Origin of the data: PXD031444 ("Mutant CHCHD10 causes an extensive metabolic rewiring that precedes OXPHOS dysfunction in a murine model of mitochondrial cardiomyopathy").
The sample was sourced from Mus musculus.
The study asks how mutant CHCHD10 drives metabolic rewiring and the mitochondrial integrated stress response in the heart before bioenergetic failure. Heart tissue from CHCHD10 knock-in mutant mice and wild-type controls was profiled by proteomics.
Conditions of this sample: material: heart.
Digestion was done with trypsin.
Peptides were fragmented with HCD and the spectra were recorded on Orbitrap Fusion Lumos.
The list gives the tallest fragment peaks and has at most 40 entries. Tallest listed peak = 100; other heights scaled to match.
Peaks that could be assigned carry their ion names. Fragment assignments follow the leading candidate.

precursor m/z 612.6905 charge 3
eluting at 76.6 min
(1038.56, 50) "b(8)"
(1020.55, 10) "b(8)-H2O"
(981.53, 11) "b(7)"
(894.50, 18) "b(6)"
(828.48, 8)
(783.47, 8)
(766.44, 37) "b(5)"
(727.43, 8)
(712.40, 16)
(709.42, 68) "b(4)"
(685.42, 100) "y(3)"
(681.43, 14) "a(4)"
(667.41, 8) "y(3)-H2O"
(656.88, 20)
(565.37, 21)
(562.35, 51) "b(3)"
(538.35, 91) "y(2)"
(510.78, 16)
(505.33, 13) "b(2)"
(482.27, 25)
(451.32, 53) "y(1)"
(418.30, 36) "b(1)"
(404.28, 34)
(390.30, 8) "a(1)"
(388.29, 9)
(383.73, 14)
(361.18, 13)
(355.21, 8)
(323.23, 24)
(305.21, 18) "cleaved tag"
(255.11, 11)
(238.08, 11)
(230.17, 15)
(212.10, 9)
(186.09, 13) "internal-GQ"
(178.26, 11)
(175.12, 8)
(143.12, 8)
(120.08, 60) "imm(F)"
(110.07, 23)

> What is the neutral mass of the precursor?
M = (m/z − 1.00728) × 3 = 1835.050 Da.

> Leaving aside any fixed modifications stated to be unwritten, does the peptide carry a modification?
Yes - a TMTpro tag on the N-terminus and a TMTpro tag on K12.

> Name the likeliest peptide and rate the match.
1. (tmtpro)-LSGFGQSGIFSK(tmtpro) - confident

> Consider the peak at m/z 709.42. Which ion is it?
The identity of the m/z 709.42 peak is b(4): the first 4 residues (LSGF), charge 1+.

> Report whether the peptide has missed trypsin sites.
Count: 0.

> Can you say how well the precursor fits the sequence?
Since the calculated m/z is 612.6886, the error works out to +3.2 ppm.